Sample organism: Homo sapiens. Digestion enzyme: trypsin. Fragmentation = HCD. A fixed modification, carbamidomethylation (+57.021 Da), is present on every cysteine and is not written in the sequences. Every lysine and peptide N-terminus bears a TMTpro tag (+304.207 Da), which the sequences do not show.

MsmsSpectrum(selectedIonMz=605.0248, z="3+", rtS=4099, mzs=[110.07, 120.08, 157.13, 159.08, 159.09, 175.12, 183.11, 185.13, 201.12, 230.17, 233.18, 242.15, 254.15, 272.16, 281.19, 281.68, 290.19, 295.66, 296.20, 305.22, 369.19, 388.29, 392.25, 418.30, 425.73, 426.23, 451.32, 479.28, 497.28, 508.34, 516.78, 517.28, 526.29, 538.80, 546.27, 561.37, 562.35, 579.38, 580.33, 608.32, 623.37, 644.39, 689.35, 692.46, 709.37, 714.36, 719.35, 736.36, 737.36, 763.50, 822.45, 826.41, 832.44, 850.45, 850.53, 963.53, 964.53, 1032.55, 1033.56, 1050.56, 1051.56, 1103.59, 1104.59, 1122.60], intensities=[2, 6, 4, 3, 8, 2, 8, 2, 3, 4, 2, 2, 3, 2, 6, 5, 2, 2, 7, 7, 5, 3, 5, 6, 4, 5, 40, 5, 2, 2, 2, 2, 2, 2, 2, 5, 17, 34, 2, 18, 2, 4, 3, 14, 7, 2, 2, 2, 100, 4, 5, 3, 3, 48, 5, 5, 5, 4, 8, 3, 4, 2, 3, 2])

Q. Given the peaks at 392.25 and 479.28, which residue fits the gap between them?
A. A residue mass of 87.03, that of serine (S), matches the observed gap of 87.03.

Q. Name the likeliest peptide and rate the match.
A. SSEELLSALQK 99%

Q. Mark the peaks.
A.
157.13 internal AL-28
159.08 internal SA
183.11 internal LS-18
185.13 internal AL
201.12 internal LS
242.15 internal LQ
254.15 internal LSA-18
272.16 internal LSA
281.68 y2-17^2
290.19 y2^2
305.22 whole tag
392.25 b1
451.32 y1
479.28 b2
561.37 y2-18
562.35 y2-17
579.38 y2
580.33 a3
608.32 b3
692.46 y3
709.37 a4
719.35 b4-18
737.36 b4
763.50 y4
822.45 a5
832.44 b5-18
850.45 b5
850.53 y5
963.53 b6
964.53 b6 iso1
1032.55 b7-18
1050.56 b7
1103.59 b8-18

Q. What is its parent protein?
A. Unconventional myosin-VI (MYO6, Q9UM54), residues 905 to 915.